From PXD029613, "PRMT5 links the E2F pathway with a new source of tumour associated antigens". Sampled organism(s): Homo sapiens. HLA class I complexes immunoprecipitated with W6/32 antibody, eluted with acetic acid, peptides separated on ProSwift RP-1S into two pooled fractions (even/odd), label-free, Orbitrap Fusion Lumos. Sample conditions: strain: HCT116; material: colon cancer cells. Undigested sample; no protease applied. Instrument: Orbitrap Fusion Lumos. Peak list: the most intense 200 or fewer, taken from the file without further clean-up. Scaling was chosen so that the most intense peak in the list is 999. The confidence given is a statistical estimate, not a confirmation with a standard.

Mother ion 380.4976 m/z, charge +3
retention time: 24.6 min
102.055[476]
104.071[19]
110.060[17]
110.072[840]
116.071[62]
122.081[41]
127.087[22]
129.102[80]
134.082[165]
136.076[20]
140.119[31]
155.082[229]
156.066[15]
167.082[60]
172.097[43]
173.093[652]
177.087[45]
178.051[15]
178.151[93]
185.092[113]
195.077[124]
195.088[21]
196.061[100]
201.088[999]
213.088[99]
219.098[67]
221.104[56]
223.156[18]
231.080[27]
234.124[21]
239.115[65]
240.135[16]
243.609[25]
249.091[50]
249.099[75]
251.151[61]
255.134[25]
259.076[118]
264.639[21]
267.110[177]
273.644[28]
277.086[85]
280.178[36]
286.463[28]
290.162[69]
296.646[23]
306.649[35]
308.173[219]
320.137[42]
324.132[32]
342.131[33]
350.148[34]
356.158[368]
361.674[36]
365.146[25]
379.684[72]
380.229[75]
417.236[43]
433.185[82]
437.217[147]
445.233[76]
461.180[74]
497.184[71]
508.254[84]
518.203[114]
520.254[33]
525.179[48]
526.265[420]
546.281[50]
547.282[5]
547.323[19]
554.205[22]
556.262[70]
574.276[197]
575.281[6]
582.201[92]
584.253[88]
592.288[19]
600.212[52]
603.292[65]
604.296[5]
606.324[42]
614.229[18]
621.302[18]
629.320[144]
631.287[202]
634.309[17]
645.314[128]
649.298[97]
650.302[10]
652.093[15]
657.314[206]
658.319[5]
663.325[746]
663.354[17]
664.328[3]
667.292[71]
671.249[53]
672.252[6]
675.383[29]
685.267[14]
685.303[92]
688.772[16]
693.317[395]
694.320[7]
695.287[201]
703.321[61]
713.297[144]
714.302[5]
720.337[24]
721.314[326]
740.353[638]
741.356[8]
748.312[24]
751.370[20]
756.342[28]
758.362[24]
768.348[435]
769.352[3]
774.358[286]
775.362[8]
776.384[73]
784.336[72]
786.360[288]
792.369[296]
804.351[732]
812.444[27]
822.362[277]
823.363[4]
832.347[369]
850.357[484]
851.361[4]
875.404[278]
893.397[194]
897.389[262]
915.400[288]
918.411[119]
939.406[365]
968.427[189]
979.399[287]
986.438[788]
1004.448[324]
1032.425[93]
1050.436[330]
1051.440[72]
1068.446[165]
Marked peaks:
m/z 219.098: y2
m/z 356.158: y3
m/z 526.265: y5
m/z 663.325: y6
m/z 792.369: y7
m/z 939.406: y8
m/z 1068.446: y9
m/z 201.088: b2
m/z 614.229: b5
m/z 671.249: b6
m/z 784.336: b7
m/z 1050.436: b9
m/z 508.254: y5-H2O
m/z 645.314: y6-H2O
m/z 774.358: y7-H2O
m/z 875.404: y8-CH4SO
m/z 1004.448: y9-CH4SO
m/z 720.337: b7-CH4SO
m/z 986.438: b9-CH4SO
m/z 1032.425: b9-H2O
m/z 173.093: a2
m/z 756.342: a7
m/z 308.173: internal HGL
m/z 324.132: internal EHG
m/z 437.217: internal EHGL
m/z 445.233: internal HGLH
m/z 102.055: Imm-E
m/z 110.072: Imm-H
m/z 664.328: y6 iso1
m/z 672.252: b6 iso1
m/z 775.362: y7-H2O iso1
m/z 1051.440: b9 iso1
Assignment: AEM[Oxidation]EHGLHEA (0.99)
Mods: oxidation on M3 | Formula: C46H70N14O18S | Calculated monoisotopic mass: 1138.4713 Da | Error: -0.3 ppm | Intensity explained: 44% | Backbone bonds with an ion: 9 of 9 | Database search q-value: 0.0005 | Species: Homo sapiens | Precursor neutral mass: 1138.471 Da